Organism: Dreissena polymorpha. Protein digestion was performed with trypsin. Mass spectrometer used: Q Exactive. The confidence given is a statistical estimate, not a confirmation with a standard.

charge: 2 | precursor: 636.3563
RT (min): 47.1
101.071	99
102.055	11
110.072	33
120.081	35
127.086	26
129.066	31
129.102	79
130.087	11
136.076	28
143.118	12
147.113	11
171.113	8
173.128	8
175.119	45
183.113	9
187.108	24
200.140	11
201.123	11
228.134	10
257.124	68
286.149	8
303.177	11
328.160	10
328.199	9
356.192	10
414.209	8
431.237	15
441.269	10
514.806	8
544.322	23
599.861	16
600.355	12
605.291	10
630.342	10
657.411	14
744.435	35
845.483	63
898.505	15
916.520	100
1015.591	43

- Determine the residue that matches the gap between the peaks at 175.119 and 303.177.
  Gap of 128.058 observed, consistent with residue mass 128.059 for glutamine (Q).

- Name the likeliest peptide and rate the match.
  * GAQVATSLLQQR, high

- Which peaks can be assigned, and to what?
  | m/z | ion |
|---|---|
| 175.119 | y(1) |
| 303.177 | y(2) |
| 431.237 | y(3) |
| 544.322 | y(4) |
| 657.411 | y(5) |
| 744.435 | y(6) |
| 845.483 | y(7) |
| 916.520 | y(8) |
| 1015.591 | y(9) |
| 129.066 | b(2) |
| 257.124 | b(3) |
| 356.192 | b(4) |
| 286.149 | y(2)-NH3 |
| 414.209 | y(3)-NH3 |
| 898.505 | y(8)-H2O |
| 101.071 | a(2) |
| 328.199 | a(4) |
| 143.118 | int. VA-CO |
| 171.113 | int. VA |
| 173.128 | int. SL-CO |
| 183.113 | int. SL-H2O |
| 200.140 | int. QV-CO |
| 201.123 | int. SL |
| 228.134 | int. QV |

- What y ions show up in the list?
  y1, y2, y3, y4, y5, y6, y7, y8 and y9.

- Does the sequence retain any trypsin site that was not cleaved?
  It has none.

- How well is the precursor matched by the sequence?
  Error -1.0 ppm vs. calculated m/z 636.3570.

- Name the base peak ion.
  Assignment for m/z 916.520: y(8), i.e. the last 8 residues (ATSLLQQR), charge 1+.